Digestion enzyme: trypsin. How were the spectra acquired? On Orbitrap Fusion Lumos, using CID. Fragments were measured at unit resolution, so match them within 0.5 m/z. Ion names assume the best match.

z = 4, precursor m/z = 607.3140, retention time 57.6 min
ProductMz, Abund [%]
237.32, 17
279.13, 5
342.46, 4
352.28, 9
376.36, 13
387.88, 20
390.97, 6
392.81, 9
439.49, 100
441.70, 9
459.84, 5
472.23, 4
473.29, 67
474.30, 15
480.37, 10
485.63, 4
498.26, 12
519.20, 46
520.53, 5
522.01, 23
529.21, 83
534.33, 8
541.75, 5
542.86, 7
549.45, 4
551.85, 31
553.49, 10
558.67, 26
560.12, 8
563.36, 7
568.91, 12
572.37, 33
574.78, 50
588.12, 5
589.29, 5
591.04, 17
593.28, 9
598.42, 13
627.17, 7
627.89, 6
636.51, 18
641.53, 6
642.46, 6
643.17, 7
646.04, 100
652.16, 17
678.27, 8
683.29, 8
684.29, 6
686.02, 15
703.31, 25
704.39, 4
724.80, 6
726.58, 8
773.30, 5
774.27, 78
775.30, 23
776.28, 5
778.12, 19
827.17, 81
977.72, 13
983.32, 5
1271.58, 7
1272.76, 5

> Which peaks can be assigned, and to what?
237.32 y2(2+); 342.46 y4(2+); 352.28 b4(2+); 376.36 y1; 387.88 b5(2+); 390.97 y5(2+); 439.49 y6(2+); 473.29 y2; 474.30 y2 13C; 563.36 b9-H2O(2+); 572.37 b9(2+); 593.28 y9-H3PO4(2+); 636.51 b10(2+); 683.29 y4; 686.02 y10(2+); 703.31 b4; 704.39 b4 13C; 726.58 b12-H3PO4(2+); 774.27 b5; 778.12 y13-H3PO4(2+) or y12(2+); 827.17 y13(2+); 977.72 b16(2+); 1271.58 b10

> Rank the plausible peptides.
* [TMT6plex]-TDQEAPNASQPT[Phospho]PPPLPK[TMT6plex] [0.90]
* [TMT6plex]-TDQEAPNAS[Phospho]QPTPPPLPK[TMT6plex] [0.10]

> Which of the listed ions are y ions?
y1, y2, y4, y5, y6, y10 and y13.

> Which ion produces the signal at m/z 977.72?
The annotation at m/z 977.72 is b16(2+), which stands for the first 16 residues (TDQEAPNASQPTPPPL), charge 2+.